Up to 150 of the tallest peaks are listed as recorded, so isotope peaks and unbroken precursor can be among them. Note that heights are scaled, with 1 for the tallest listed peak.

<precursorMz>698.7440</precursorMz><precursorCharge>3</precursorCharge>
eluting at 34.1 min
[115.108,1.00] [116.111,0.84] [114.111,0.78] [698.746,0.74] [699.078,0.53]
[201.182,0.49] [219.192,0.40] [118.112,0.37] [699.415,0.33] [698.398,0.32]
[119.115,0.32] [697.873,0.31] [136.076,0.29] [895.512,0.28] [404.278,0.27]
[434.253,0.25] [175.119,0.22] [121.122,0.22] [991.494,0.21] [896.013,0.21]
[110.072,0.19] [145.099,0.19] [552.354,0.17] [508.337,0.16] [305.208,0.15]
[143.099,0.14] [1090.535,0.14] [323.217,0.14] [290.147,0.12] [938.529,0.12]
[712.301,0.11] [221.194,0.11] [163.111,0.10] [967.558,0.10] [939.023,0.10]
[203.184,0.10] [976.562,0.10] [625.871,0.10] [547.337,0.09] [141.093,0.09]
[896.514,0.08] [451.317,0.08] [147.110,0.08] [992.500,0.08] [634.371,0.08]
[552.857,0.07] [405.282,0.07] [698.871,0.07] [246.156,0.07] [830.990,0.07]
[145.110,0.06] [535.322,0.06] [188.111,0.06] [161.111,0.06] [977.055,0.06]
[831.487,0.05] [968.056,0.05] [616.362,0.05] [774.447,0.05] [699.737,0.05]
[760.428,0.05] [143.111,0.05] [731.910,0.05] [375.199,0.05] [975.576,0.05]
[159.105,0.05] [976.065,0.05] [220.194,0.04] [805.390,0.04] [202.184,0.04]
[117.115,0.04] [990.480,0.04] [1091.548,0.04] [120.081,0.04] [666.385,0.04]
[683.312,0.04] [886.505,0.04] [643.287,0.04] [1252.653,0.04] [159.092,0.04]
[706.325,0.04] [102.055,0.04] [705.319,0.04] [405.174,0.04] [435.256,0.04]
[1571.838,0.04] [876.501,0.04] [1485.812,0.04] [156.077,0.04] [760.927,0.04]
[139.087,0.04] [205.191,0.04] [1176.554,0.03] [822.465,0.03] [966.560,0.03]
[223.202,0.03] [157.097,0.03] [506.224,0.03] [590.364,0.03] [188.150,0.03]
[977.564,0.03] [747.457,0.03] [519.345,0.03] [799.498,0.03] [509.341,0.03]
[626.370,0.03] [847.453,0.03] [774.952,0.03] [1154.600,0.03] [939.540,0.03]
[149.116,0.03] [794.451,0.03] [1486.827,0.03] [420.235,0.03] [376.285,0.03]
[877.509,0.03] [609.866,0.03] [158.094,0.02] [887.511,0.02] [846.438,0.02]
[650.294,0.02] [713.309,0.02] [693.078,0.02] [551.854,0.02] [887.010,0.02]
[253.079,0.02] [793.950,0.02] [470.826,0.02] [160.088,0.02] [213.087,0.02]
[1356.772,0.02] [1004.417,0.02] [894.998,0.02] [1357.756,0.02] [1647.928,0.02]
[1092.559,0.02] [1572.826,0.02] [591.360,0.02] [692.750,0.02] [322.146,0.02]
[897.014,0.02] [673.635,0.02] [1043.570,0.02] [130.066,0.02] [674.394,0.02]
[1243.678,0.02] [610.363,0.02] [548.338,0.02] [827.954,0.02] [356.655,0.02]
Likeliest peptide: [+304.2054]-EISLEDYK[+304.2054]GK[+304.2054] (99%)
Molecular formula: C73[13C]21H156N21[15N]3O28
Backbone bonds with an ion: 9 of 9
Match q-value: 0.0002
Precursor neutral mass: 2093.210 Da
Ions assigned: 451.317 y1, 508.337 y2, 470.826 y3++, 552.354 y4++, 609.866 y5++, 674.394 y6++, 774.447 y8++, 830.990 y9++, 434.253 b1, 547.337 b2, 634.371 b3, 747.457 b4, 876.501 b5, 1154.600 b7, 793.950 b8++, 822.465 b9++, 246.156 y2-NH3++, 616.362 b3-H2O, 519.345 a2, 692.750 precursor-H2O+++, 698.746 precursor+++, 102.055 imm E, 136.076 imm Y, 114.111 reporter, 115.108 reporter, 116.111 reporter, 117.115 reporter, 118.112 reporter, 119.115 reporter, 121.122 reporter, 435.256 b1 M+1, 509.341 y2 M+1, 548.338 b2 M+1, 552.857 y4++ M+1, 610.363 y5++ M+1, 699.078 precursor+++ M+1, 699.415 precursor+++ M+2, 774.952 y8++ M+1, 794.451 b8++ M+1, 831.487 y9++ M+1, 877.509 b5 M+1

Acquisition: Species sampled: Penaeus vannamei. Conditions of this sample: material: hepatopancreas; treatment: white spot syndrome virus infection; time: 12 h post infection. The enzyme used for digestion was trypsin. What were the spectra measured on? Q Exactive HF.